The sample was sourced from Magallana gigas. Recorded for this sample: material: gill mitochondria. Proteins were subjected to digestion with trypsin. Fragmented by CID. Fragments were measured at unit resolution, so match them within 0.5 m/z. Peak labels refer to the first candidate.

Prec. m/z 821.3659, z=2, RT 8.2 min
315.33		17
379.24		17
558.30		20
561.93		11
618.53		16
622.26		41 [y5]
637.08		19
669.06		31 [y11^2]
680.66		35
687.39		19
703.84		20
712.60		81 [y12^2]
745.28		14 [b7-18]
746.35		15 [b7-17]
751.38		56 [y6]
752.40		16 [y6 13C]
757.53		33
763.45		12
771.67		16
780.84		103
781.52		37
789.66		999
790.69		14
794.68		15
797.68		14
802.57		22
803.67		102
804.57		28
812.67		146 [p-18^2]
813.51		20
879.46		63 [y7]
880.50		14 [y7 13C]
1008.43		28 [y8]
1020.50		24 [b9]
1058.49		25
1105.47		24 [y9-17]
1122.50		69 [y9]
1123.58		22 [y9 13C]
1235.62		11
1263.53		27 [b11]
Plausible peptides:
1) SMSTLNEKENEM(+15.99)GR, probability 99%
Modified residues: oxidation on M12
Molecular formula: C63H108N20O27S2
Error: +2.3 ppm
Residues whose order the peaks leave open: S1-M2, T4-L5, N10-E11, M12-R14